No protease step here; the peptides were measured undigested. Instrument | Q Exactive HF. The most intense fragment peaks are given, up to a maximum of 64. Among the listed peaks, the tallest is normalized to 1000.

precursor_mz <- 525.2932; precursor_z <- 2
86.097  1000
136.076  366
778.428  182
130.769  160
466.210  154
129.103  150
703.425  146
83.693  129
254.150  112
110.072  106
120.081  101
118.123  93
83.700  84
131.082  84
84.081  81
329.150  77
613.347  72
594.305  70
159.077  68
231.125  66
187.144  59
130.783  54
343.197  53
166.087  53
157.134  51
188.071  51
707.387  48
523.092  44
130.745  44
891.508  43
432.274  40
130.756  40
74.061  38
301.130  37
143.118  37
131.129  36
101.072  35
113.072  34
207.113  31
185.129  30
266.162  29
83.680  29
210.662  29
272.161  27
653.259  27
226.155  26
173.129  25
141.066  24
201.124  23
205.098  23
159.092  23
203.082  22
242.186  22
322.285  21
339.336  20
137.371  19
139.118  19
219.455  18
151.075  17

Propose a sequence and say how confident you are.
GTIAIKHYF
P(correct): 99%

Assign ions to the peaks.
86.097 is Imm-L/I | 136.076 is Imm-Y | 778.428 is y6 | 466.210 is y3 | 703.425 is b7-H2O | 254.150 is b3-H2O | 110.072 is Imm-H | 120.081 is Imm-F | 131.082 is a2 | 84.081 is Imm-K-NH3 | 329.150 is y2 | 594.305 is y4 | 159.077 is b2 | 343.197 is b4 | 166.087 is y1 | 157.134 is IA-CO internal | 707.387 is y5 | 891.508 is y7 | 74.061 is Imm-T | 301.130 is HY internal | 185.129 is IA internal | 266.162 is KH internal | 272.161 is b3 | 141.066 is b2-H2O | 242.186 is IK internal

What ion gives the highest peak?
m/z 86.097 is assigned as Imm-L/I, that is, the immonium ion of leucine or isoleucine.

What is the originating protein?
Integrator complex subunit 7 (INTS7, Q9NVH2), residues 320 to 328.

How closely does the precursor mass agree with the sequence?
The expected m/z is 525.2926, making the error +1.2 ppm.

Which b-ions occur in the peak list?
b2, b3 and b4.